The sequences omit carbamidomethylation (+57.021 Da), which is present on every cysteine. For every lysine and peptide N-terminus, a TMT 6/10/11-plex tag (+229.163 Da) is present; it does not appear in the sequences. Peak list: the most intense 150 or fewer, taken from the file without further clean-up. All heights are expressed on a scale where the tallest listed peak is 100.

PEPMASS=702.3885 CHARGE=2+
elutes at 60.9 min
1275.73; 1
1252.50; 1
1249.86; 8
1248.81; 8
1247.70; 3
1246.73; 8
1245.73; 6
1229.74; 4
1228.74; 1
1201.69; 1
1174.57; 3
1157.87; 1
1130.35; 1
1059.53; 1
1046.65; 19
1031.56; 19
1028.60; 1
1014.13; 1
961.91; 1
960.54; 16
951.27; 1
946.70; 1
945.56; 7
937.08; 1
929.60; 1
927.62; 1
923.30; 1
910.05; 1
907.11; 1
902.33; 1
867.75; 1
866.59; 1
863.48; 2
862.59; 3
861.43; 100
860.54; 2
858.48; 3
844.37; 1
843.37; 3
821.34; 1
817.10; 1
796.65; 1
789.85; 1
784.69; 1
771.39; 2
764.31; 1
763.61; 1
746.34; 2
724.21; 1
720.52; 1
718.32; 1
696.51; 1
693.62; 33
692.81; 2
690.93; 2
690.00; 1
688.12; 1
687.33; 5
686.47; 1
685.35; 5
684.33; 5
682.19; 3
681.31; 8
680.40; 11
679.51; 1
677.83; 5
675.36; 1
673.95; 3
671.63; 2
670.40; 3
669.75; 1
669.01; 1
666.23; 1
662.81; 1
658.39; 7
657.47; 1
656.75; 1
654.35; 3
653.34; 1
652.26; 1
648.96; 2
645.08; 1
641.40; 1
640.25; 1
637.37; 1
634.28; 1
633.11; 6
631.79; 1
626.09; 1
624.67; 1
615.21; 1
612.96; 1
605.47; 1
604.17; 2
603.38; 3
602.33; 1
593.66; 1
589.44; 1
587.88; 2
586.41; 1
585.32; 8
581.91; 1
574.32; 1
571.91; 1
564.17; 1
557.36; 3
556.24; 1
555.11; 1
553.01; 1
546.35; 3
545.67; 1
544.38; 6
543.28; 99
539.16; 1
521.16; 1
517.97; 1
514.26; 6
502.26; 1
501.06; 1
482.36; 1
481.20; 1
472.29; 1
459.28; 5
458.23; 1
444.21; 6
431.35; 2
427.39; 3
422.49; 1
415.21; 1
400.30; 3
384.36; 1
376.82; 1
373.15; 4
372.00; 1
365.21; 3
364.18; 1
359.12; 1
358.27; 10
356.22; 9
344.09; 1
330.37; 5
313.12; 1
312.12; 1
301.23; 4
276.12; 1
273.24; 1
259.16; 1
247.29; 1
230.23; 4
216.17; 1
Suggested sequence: QTSSLDVAPTR
Confidence: 99%
Mods: only the fixed ones
Molecular formula: C56[13C]4H103N16[15N]O21
Intensity explained: 59%
Bond coverage: 8 of 10
Protein: histone acetyltransferase (PAPYR_7784, A0ABQ8UGN5)
Observed mass: 1402.762 Da
Order not shown by the fragments: S4-L5, P9-T10
Marked peaks: 356.22 = y3-NH3 | 358.27 = b1 | 359.12 = b1 iso1 | 373.15 = y3 | 444.21 = y4 | 459.28 = b2 | 543.28 = y5 | 544.38 = y5 iso1 | 546.35 = b3 | 658.39 = y6 | 693.62 = precursor-H2O^2 | 746.34 = b5 | 843.37 = b6-H2O | 844.37 = b6-H2O iso1 | 858.48 = y8 | 861.43 = b6 | 862.59 = b6 iso1 | 945.56 = y9 | 946.70 = y9 iso1 | 960.54 = b7 | 1031.56 = b8 | 1046.65 = y10 | 1229.74 = b10

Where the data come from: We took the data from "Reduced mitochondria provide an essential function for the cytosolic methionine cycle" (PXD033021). In terms of species, the sample is from Paratrimastix pyriformis. Sample conditions: material: cells; tmt channels: differential centrifugation subcellular fractions (LOPIT). The proteins underwent trypsin digestion. Mass spectrometer: Orbitrap Fusion. Fragmentation method: CID. Fragment m/z values are accurate only to about 0.5.